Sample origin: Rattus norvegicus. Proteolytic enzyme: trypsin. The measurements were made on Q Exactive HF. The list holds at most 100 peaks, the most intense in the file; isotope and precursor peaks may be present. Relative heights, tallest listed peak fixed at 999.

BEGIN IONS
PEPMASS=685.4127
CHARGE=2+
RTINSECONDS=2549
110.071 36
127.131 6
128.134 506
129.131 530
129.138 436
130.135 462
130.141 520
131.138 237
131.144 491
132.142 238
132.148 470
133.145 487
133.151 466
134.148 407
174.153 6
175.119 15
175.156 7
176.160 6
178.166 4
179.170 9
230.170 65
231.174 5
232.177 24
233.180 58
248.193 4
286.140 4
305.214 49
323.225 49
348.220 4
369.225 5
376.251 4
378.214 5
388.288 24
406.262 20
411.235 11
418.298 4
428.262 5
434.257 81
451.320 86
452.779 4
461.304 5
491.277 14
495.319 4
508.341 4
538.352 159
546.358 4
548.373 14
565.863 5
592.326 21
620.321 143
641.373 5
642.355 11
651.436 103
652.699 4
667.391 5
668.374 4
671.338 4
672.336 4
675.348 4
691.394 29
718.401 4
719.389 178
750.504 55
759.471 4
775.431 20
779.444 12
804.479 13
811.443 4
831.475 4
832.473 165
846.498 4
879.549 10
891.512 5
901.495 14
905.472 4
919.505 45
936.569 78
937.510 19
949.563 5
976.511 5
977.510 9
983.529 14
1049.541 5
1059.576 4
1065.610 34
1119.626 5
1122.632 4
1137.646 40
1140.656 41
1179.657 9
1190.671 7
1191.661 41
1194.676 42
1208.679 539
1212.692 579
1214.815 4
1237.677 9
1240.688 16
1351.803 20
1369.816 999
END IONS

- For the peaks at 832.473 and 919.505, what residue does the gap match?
  They sit 87.032 apart, and that matches serine (S) (residue mass 87.032).

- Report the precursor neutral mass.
  1368.811 Da; that is (m/z − 1.00728) times 2.

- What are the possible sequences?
  (tmtpro)-EGEVISK(tmtpro)
Estimated probability: 99%
Alternatives: none

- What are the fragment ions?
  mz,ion
127.13,reporter ion
128.13,reporter ion
129.13,reporter ion
129.14,reporter ion
130.14,reporter ion
130.14,reporter ion
131.14,reporter ion
131.14,reporter ion
132.14,reporter ion
132.15,reporter ion
133.15,reporter ion
133.15,reporter ion
134.15,reporter ion
286.14,internal-GEV
305.21,whole tag
406.26,a1
434.26,b1
451.32,y1
491.28,b2
538.35,y2
592.33,a3
620.32,b3
651.44,y3
691.39,a4
719.39,b4
750.50,y4
804.48,a5
832.47,b5
879.55,y5
891.51,a6
901.50,b6-H2O
919.51,b6
936.57,y6
1369.82,prec

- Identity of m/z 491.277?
  The annotation at m/z 491.277 is b2, which stands for the first 2 residues (EG), charge 1+.

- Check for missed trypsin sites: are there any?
  The peptide contains none.

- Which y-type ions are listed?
  y1, y2, y3, y4, y5 and y6.